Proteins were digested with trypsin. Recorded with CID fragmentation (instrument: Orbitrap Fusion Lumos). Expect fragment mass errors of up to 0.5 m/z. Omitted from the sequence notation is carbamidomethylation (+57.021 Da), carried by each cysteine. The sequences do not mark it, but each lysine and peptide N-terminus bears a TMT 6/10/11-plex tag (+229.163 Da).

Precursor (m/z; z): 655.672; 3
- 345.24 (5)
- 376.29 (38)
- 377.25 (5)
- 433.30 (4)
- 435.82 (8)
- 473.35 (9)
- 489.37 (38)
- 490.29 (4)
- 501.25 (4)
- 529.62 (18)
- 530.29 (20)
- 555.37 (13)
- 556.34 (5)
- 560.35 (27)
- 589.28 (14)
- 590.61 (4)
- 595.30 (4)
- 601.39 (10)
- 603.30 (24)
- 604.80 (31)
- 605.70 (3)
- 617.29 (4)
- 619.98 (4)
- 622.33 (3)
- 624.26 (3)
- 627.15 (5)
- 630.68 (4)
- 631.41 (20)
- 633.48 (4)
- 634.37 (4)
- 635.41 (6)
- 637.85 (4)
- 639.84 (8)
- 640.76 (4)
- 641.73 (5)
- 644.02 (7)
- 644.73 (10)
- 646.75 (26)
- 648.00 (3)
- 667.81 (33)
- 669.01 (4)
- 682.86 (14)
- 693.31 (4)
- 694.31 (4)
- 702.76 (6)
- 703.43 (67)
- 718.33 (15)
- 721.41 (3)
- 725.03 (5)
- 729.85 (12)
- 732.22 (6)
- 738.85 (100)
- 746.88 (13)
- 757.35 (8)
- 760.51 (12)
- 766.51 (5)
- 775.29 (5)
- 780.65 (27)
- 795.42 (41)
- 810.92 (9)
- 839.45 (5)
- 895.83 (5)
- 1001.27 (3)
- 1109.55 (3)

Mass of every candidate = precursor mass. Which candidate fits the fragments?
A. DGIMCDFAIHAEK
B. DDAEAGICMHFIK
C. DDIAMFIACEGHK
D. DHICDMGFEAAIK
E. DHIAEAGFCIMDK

D, namely DHICDMGFEAAIK. b and y ions matched: 5 for A, 8 for B, 6 for C, 18 for D and 8 for E.

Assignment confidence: 0.99
Marked peaks:
345.24 b1
376.29 y1
377.25 y1 13C
435.82 b5++
489.37 y2
490.29 y2 13C
501.25 b6++
529.62 b7++
560.35 y3
595.30 b3
603.30 b8++
631.41 y4
667.81 b9++
703.43 b10++
729.85 b11-H2O++
738.85 b11++
760.51 y5
795.42 b12++
810.92 y12++